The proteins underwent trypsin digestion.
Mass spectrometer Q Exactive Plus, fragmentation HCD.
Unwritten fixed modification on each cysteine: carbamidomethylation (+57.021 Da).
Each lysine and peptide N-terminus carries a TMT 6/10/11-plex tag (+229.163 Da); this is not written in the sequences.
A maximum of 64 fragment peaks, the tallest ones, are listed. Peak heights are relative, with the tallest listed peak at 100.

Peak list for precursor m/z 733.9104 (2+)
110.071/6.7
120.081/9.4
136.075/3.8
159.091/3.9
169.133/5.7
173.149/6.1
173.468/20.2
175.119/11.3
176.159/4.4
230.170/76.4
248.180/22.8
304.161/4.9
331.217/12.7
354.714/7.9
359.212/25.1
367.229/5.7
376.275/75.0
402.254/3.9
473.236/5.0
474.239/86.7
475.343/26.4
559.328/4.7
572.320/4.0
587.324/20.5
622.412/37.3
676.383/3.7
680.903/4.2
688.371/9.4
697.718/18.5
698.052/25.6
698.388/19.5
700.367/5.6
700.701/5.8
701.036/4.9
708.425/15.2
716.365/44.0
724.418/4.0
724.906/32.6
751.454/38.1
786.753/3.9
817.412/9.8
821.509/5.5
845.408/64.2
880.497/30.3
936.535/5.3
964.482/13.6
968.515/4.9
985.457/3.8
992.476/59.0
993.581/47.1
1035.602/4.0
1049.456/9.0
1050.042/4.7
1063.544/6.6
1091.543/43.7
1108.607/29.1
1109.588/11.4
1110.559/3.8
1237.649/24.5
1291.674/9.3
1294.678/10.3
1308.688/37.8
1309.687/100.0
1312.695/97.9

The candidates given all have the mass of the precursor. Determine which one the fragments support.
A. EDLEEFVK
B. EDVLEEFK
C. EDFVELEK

Chosen: A (EDLEEFVK).

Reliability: high
Labelled peaks: imm. F = 120.08, tag ion = 230.17, a1+ = 331.22, b1+ = 359.21, y4-H2O++ = 367.23, y1+ = 376.28, b2+ = 474.24, y2+ = 475.34, a3+ = 559.33, b3+ = 587.32, y3+ = 622.41, a4+ = 688.37, b4+ = 716.37, precursor-H2O++ = 724.91, y4+ = 751.45, a5+ = 817.41, b5+ = 845.41, y5+ = 880.50, a6+ = 964.48, b6+ = 992.48, y6+ = 993.58, a7+ = 1063.54, b7+ = 1091.54, y7+ = 1108.61